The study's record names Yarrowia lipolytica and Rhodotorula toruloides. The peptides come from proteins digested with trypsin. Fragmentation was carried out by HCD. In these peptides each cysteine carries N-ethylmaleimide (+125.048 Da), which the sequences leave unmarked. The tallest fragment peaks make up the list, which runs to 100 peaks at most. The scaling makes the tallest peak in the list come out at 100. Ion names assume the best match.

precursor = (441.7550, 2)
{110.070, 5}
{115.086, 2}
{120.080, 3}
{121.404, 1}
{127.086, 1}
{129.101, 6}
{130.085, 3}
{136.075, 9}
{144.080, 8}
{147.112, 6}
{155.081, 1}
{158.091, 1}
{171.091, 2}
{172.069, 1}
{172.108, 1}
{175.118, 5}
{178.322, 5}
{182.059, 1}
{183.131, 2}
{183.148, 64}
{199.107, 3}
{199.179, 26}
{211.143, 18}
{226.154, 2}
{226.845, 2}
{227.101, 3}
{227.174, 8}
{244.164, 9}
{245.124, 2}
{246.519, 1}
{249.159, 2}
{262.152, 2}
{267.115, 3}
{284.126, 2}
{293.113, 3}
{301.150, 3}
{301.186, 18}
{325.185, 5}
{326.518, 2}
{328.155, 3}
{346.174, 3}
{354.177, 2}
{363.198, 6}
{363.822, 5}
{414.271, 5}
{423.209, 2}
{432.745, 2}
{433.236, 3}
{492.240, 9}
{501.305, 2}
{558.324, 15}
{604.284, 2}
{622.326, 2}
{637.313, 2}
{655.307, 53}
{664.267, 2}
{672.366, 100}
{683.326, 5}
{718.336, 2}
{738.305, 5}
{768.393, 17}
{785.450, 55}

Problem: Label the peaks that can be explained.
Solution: y7+ = 672.366; a2+ = 183.148; y8+ = 785.450; b2+ = 211.143; y3+ = 301.186; y6+ = 558.324; y2+ = 244.164; y1+ = 147.112; y1-H2O+ = 129.101; y4+ = 414.271; b3+ = 325.185; parent-NH3++ = 433.236; y1-NH3+ = 130.085; y5+ = 501.305; parent-H2O++ = 432.745; y2-H2O+ = 226.154; b7-NH3+ = 622.326; internal-GP = 155.081; internal-GP-CO = 127.086; internal-NG = 172.069

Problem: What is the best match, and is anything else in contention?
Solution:
1. PLNGSIGPK | firm

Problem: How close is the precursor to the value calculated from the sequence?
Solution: Calculated m/z: 441.7558; error: -1.8 ppm.

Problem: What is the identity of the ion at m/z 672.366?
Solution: m/z 672.366, ion y7+, the last 7 residues (NGSIGPK), charge 1+.